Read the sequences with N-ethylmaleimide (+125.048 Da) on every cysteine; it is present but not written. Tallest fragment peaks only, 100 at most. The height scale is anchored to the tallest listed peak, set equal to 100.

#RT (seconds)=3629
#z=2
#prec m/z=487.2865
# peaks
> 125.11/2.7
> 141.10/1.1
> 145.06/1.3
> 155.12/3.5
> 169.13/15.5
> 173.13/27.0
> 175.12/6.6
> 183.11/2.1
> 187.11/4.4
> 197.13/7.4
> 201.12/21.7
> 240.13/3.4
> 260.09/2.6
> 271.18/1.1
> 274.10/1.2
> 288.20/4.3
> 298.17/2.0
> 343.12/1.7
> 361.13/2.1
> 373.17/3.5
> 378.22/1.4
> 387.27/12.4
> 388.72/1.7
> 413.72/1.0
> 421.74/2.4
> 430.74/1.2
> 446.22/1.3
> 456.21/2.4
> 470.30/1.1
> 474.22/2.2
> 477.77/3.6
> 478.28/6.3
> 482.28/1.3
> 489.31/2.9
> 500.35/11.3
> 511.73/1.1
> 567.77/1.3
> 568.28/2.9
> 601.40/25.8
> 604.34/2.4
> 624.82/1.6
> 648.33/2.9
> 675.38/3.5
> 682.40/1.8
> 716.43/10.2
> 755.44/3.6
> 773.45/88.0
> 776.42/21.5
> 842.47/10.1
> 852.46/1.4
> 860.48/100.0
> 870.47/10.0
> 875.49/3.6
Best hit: LSGDTIVLR - confident
Chemical formula: C42H76N12O14; Precursor error: -2.0 ppm; Explained intensity: 77%; Cleavages seen: 8 of 8; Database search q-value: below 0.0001; Precursor neutral mass: 972.558 Da; Specificity: one end was not made by the enzyme
Fragment ions:
145.06: int. SG
173.13: a2
175.12: y1
183.11: b2-H2O
201.12: b2
240.13: b3-H2O
260.09: int. SGD
271.18: y2-NH3
274.10: int. GDT
288.20: y2
361.13: int. SGDT
373.17: b4
378.22: y7-H2O 2+
387.27: y3
421.74: y8-H2O 2+
430.74: y8 2+
446.22: a5
456.21: b5-H2O
474.22: b5
478.28: parent-H2O 2+
500.35: y4
601.40: y5
716.43: y6
755.44: y7-H2O
773.45: y7
842.47: y8-H2O
860.48: y8

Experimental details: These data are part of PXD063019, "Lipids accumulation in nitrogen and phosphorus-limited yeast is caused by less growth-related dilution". Organisms in this study: Yarrowia lipolytica and Rhodotorula toruloides. Sample details: strain: IFO0880; material: cells; method: label-free data-dependent acquisition, Orbitrap Fusion Lumos. Proteolytic enzyme: trypsin. The data were collected using HCD fragmentation.